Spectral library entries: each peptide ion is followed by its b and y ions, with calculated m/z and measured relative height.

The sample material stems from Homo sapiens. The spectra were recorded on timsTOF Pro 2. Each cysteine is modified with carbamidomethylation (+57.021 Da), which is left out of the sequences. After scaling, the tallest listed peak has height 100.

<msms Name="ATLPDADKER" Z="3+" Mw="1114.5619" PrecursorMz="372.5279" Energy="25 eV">
<mz>367.18 415.70 432.26 547.28 618.32 733.35 830.40</mz>
<intensity>22 36 52 19 20 100 54</intensity>
<annotation>"y6++" "y7++" "y3" "y4" "y5" "y6" "y7"</annotation>
</msms>

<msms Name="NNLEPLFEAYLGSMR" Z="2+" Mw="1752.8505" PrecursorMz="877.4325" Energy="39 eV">
<mz>229.09 306.16 342.18 393.19 450.21 471.22 563.30 681.36 726.36 797.40 828.43 926.44 957.47 1028.50 1073.51 1283.65 1304.65 1412.69</mz>
<intensity>62 88 88 63 50 60 53 50 63 45 44 45 50 99 72 100 38 55</intensity>
<annotation>"b2" "y2" "b3" "y3" "y4" "b4" "y5" "b6" "y6" "y7" "b7" "y8" "b8" "b9" "y9" "y11" "b11" "y12"</annotation>
</msms>

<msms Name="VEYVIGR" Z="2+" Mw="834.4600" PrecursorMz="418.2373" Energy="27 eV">
<mz>229.12 232.14 345.22 392.18 444.29 491.25 604.33 607.36 736.40</mz>
<intensity>30 30 32 24 46 13 18 100 28</intensity>
<annotation>"b2" "y2" "y3" "b3" "y4" "b4" "b5" "y5" "y6"</annotation>
</msms>

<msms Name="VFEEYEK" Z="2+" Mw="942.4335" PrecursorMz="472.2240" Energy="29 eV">
<mz>247.14 276.16 439.22 568.26 668.29 697.30 844.37</mz>
<intensity>13 47 87 61 19 90 100</intensity>
<annotation>"b2" "y2" "y3" "y4" "b5" "y5" "y6"</annotation>
</msms>

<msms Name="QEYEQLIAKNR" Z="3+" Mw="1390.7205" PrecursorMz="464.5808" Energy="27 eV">
<mz>175.12 244.65 258.11 357.73 417.26 421.17 421.76 486.29 488.29 550.21 567.82 601.38 632.34 678.27 714.46 791.36 842.52 971.56</mz>
<intensity>20 17 18 9 16 15 14 14 100 4 14 26 13 12 11 10 13 7</intensity>
<annotation>"y1" "y4++" "b2" "y6++" "y3" "b3" "y7++" "y8++" "y4" "b4" "y9++" "y5" "y10++" "b5" "y6" "b6" "y7" "y8"</annotation>
</msms>